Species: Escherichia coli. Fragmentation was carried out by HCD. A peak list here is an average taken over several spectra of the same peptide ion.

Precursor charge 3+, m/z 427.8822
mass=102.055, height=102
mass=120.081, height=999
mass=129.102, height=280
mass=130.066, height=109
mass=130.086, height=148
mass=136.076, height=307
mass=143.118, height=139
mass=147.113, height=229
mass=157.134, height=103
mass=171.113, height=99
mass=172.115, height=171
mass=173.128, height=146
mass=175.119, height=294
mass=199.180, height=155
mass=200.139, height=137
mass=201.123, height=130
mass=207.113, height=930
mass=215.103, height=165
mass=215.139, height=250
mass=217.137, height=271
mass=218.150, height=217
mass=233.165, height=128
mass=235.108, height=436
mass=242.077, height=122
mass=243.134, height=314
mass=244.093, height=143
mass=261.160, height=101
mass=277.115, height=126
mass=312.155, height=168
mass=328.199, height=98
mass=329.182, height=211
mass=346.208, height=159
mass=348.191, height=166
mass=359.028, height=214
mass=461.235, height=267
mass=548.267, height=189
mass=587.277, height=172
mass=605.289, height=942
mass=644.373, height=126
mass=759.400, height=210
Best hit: SFLESLGSDQAK
Confidence: 0.99
Mods: none
Elemental formula: C55H88N14O21
From protein: Chaperone protein HtpG (htpG, P0A6Z3)
Position in protein: 104-115
Protein's organism: Escherichia coli
Peaks accounted for:
y1+	147.113
y2+	218.150
y3+	346.208
y4+	461.235
y5+	548.267
y6+	605.289
y9+++	312.155
b2+	235.108
b3+	348.191
y1-H2O+	129.102
y1-NH3+	130.086
y2-H2O+	200.139
y2-NH3+	201.123
y3-H2O+	328.199
y3-NH3+	329.182
y6-H2O+	587.277
a2+	207.113
LG-CO internal	143.118
LG internal	171.113
LE-CO internal	215.139
FL-CO internal	233.165
LE internal	243.134
DQ internal	244.093
FL internal	261.160
immonium E	102.055
immonium F	120.081